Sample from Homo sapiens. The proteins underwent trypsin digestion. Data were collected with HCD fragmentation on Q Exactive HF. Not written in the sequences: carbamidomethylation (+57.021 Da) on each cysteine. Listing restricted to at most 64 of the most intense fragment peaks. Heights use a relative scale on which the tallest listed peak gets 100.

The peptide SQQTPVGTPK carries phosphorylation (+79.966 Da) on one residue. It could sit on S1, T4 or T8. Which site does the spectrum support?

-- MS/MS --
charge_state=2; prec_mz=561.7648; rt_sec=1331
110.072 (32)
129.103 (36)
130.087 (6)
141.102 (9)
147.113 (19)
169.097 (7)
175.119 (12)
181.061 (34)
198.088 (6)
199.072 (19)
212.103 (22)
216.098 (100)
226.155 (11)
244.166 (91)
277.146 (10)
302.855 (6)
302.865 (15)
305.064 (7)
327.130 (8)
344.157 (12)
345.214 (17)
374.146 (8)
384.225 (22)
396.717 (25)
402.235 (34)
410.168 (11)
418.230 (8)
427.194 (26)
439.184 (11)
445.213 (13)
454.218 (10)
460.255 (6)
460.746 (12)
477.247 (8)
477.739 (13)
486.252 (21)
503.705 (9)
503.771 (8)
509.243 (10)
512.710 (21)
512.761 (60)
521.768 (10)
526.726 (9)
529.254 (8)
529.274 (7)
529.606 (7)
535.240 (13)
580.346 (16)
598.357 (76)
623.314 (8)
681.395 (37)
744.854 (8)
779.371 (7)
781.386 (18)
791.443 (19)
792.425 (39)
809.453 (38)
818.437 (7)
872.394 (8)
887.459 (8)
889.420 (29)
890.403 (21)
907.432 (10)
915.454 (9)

The assignment to T4 agrees with b2 at 216.098, b3 at 344.157 and y8^2 at 454.218, while the assignment to S1 does not. For y3 at 345.214, y4 at 402.235 and y6 at 598.357, T4 gives a match and placement on T8 gives none. The modification is on T4: SQQT(ph)PVGTPK.

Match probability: 99%
Explained peaks: 129.103: y1-18, 130.087: y1-17, 147.113: y1, 198.088: b2-18, 199.072: b2-17, 216.098: b2, 226.155: y2-18, 244.166: y2, 327.130: b3-17, 344.157: b3, 345.214: y3, 384.225: y4-18, 402.235: y4, 427.194: b4-98, 445.213: y8-18^2, 454.218: y8^2, 509.243: y9-18^2, 580.346: y6-18, 598.357: y6, 623.314: b6-98, 681.395: y7-98, 779.371: y7, 781.386: b8-98, 809.453: y8-98, 889.420: y8-18, 890.403: y8-17, 907.432: y8